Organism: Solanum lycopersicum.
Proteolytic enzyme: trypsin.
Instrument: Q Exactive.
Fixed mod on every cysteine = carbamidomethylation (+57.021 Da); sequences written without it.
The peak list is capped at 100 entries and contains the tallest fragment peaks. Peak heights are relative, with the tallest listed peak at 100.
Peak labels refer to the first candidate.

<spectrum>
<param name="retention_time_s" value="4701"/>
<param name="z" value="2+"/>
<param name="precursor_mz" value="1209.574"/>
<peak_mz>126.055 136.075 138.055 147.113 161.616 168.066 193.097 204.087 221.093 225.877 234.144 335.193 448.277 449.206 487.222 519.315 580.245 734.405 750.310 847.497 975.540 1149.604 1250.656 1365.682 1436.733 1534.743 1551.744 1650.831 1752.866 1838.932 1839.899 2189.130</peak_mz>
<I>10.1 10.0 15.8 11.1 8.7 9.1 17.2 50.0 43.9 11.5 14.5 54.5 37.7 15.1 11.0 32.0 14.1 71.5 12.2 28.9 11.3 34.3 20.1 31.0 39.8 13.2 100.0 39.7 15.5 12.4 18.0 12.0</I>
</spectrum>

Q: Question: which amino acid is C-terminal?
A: Lysine (K)

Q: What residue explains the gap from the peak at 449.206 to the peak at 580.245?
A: Here the gap is 131.039, a match for methionine (M) with its residue mass of 131.040.

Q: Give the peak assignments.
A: 136.075 imm(Y), 147.113 y1, 193.097 a2, 221.093 b2, 234.144 y2, 335.193 y3, 448.277 y4, 449.206 b4, 519.315 y5, 580.245 b5, 734.405 y7, 750.310 b7-18, 847.497 y8, 975.540 y9, 1149.604 y11, 1250.656 y12, 1365.682 y13, 1436.733 y14, 1534.743 y15-17, 1551.744 y15, 1650.831 y16, 1838.932 y18

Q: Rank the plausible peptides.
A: GYIDMSTVDADTSSQISQAITSK
Chance of being right: 0.99
Other possibilities: -

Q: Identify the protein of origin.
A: Succinic semialdehyde reductase isofom1 (LeSSR1, B1Q3F6), residues 90 to 112 (other genes whose proteins hold it: 1).

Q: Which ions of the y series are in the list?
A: y1, y2, y3, y4, y5, y7, y8, y9, y11, y12, y13, y14, y15, y16 and y18.

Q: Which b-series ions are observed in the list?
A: b2, b4 and b5.